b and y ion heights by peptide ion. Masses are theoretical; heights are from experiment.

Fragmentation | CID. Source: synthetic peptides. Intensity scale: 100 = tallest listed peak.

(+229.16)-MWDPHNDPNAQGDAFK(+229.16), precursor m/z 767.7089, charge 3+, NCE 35
376.2757   3.00 (y1); 523.3442   3.00 (y2); 594.3813   10.00 (y3); 662.3170   66.02 (b3); 668.8007   2.00 (b9++);
704.3193   4.00 (b10++); 709.4082   2.00 (y4); 820.4050   100.00 (y13++); 854.3728   3.00 (b13++); 877.9184   1.00 (y14++);
889.8914   2.00 (b14++); 894.4882   3.00 (y6); 896.4286   2.00 (b5); 963.4255   2.00 (b15++); 965.5254   2.00 (y7);
1125.4985   4.00 (b7); 1176.6211   8.00 (y9); 1291.6479   1.00 (y10); 1405.6909   1.00 (y11)

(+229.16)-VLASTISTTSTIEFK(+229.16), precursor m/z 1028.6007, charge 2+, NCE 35
329.2386   18.01 (b1); 376.2757   17.00 (y1); 442.3227   37.01 (b2); 513.3598   31.01 (b3); 523.3442   38.99 (y2);
600.3918   22.00 (b4); 652.3867   33.01 (y3); 701.4395   42.99 (b5); 765.4708   20.00 (y4); 814.5236   38.99 (b6);
864.4850   1.00 (y14++); 866.5185   22.00 (y5); 901.5556   29.00 (b7); 953.5505   37.99 (y6); 1002.6033   7.00 (b8);
1054.5981   30.00 (y7); 1103.6510   9.00 (b9); 1155.6459   33.01 (y8); 1190.6830   7.00 (b10); 1242.6779   100.00 (y9);
1291.7307   2.00 (b11); 1355.7620   40.99 (y10); 1404.8147   3.00 (b12); 1456.8097   21.00 (y11); 1533.8573   21.00 (b13);
1543.8417   33.01 (y12); 1614.8788   20.00 (y13); 1680.9258   8.00 (b14); 1727.9629   25.00 (y14)

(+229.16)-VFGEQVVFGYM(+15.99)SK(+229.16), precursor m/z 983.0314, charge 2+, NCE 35
329.2386   14.73 (b1); 376.2757   22.11 (y1); 463.3078   14.73 (y2); 476.3070   26.32 (b2); 489.2518   5.26 (y6++);
533.3285   8.42 (b3); 588.3203   2.11 (y8++); 610.3431   18.95 (y3); 652.3495   3.16 (y9++); 662.3711   34.74 (b4);
716.8708   5.26 (y10++); 745.3815   2.11 (y11++); 773.4065   11.58 (y4); 790.4297   60.01 (b5); 818.9158   8.42 (y12++);
830.4280   45.26 (y5); 889.4981   100.00 (b6); 988.5665   42.11 (b7); 1076.5648   37.89 (y7); 1135.6349   46.31 (b8);
1175.6332   16.85 (y8); 1192.6564   16.85 (b9); 1303.6918   13.68 (y9); 1355.7197   20.00 (b10); 1432.7344   4.21 (y10);
1489.7559   13.68 (y11); 1502.7551   5.26 (b11); 1589.7871   6.32 (b12); 1636.8242   17.90 (y12)

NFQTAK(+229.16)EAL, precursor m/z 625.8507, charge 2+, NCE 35
262.1186   4.00 (b2); 332.1816   3.00 (y3); 390.1772   9.00 (b3); 460.2636   5.00 (b6++); 491.2249   7.00 (b4);
495.2951   16.00 (y7++); 524.7849   33.01 (b7++); 560.3034   100.00 (b8++); 562.2620   11.00 (b5); 568.8293   11.00 (y8++);
689.4395   20.00 (y4); 760.4766   14.00 (y5); 861.5243   24.00 (y6); 919.5199   12.00 (b6); 989.5829   9.00 (y7);
1048.5625   2.00 (b7)

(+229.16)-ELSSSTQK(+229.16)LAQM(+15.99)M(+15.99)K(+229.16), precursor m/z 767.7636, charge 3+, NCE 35
660.3822   50.00 (b8++); 716.9242   100.00 (b9++); 752.4427   50.00 (b10++); 816.4720   50.00 (b11++)

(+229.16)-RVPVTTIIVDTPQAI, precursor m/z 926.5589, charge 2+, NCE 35
331.1976   1.00 (y3); 386.2713   3.00 (b1); 428.2504   16.00 (y4); 485.3397   13.00 (b2); 498.8238   6.00 (b7++);
529.2980   14.00 (y5); 555.3658   15.00 (b8++); 582.3925   1.00 (b3); 604.9000   10.00 (b9++); 644.3250   1.00 (y6);
662.4135   100.00 (b10++); 681.4609   6.00 (b4); 712.9374   17.00 (b11++); 743.3934   3.00 (y7); 761.4637   4.00 (b12++);
782.5086   3.00 (b5); 825.4930   50.00 (b13++); 856.4775   4.00 (y8); 861.0116   68.02 (b14++); 883.5563   5.00 (b6);
969.5615   2.00 (y9); 996.6403   16.00 (b7); 1109.7244   24.00 (b8); 1171.6569   1.00 (y11); 1208.7928   30.00 (b9);
1323.8197   52.00 (b10); 1367.7781   2.00 (y13); 1424.8674   31.01 (b11)

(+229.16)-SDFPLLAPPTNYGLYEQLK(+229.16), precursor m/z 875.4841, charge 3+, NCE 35
376.2757   20.00 (y1); 432.2292   1.00 (b2); 489.3598   7.00 (y2); 540.3185   1.00 (y7++); 579.2976   4.00 (b3);
617.4184   7.00 (y3); 621.8502   1.00 (y8++); 729.3955   2.00 (y10++); 746.4610   12.00 (y4); 777.9219   3.00 (y11++);
789.4344   10.00 (b5); 826.4483   66.99 (y12++); 861.9669   8.00 (y13++); 902.5185   14.00 (b6); 909.5243   14.00 (y5);
918.5089   3.00 (y14++); 973.5556   100.00 (b7); 1022.6083   1.00 (y6); 1023.5773   2.00 (y16++); 1079.6299   12.00 (y7);
1242.6931   2.00 (y8); 1651.8893   3.00 (y12)